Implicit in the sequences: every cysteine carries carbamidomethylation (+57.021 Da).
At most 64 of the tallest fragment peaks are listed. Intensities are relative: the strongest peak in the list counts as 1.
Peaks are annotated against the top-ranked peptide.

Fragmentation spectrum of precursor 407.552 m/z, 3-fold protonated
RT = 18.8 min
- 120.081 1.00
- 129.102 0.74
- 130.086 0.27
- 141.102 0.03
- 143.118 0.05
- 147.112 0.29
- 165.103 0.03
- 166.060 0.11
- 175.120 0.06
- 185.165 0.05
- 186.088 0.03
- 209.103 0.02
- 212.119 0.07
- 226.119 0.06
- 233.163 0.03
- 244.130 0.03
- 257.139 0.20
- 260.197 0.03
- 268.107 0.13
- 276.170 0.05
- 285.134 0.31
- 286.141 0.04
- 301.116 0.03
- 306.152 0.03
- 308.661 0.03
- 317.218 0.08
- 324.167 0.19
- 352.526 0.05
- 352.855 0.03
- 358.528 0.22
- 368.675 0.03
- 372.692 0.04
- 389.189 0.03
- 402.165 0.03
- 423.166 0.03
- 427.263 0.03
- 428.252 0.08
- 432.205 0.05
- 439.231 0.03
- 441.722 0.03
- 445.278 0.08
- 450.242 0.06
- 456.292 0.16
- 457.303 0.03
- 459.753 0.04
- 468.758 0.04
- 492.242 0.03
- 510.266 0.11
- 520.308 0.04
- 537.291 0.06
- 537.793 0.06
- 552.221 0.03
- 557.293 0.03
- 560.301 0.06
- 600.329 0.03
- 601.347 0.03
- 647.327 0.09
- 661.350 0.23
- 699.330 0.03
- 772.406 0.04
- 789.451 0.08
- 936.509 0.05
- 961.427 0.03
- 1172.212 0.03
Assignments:
147.112  y1 +K
260.197  y2 +I
317.218  y3 +G
445.278  y4 +Q
789.451  y7 +KTD
936.509  y8 +F
468.758  y8++
537.291  y9++ +H
358.528  y9+++
285.134  b2 +FH
432.205  b3 +F
560.301  b4 +K
661.350  b5 +T
129.102  y1-H2O
130.086  y1-NH3
427.263  y4-H2O
428.252  y4-NH3
772.406  y7-NH3
459.753  y8-H2O++
257.139  a2
186.088  int QG
276.170  int FK
301.116  int DQG
402.165  int TDQG
120.081  F immonium
537.793  y9++ isotope
Proposed peptide: FHFKTDQGIK
Conf.: 99%
Next best: none
Mods: none
Theoretical neutral mass: 1219.6350 Da
Precursor neutral mass: 1219.634 Da
Order taken from the database: none

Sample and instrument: Digestion protease: trypsin. The experiment used Q Exactive HF as its mass spectrometer.